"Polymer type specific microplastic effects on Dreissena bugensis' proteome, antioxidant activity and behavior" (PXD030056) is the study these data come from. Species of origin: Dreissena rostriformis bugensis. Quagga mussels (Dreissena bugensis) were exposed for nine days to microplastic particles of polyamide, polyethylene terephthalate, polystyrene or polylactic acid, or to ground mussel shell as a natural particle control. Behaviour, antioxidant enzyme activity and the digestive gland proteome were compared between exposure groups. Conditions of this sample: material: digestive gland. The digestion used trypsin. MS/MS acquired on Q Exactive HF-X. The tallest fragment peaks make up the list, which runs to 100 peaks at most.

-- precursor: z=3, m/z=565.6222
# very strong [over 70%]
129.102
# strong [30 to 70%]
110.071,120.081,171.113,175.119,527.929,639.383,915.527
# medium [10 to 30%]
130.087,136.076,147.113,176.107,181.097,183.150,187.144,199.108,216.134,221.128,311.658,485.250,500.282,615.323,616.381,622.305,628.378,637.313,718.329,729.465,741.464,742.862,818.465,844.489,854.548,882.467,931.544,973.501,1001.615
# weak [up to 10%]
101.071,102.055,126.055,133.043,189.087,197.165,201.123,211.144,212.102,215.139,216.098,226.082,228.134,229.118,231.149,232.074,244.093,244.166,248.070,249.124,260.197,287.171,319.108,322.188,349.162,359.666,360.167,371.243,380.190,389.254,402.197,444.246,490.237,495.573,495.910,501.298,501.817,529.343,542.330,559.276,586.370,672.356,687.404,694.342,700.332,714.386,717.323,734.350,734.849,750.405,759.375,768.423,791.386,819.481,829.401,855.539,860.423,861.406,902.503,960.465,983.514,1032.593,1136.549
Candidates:
  IPPNHYLTHHYFR 99%
Chemical formula: C81H111N23O18
Monoisotopic mass: 1693.8477 Da
Precursor mass error: -1.8 ppm
Explained intensity: 28%
Bond coverage: 12 of 12
Neutral mass: 1693.845 Da
Stretches of unproven order: none
Peak assignments:
immonium H 110.071
immonium F 120.081
immonium Y 136.076
y1 175.119
a2 183.150
b2 211.144
y4(2+) 311.658
y2 322.188
int. PNH 349.162
y5(2+) 380.190
y3 485.250
y12(3+) 527.929
y4 622.305
y9(2+) 637.313
y10(2+) 694.342
y11-NH3(2+) 734.350
y11-NH3(2+) iso1 734.849
y11(2+) 742.862
y5 759.375
y12(2+) 791.386
y6 860.423
y7 973.501
y8 1136.549
Likely also present: FTNEPPQGIK (2+), giving y1 147.113, b2 249.124, y2 260.197, y5 542.330, y6 639.383, y7 768.423, y8 882.467, y9 983.514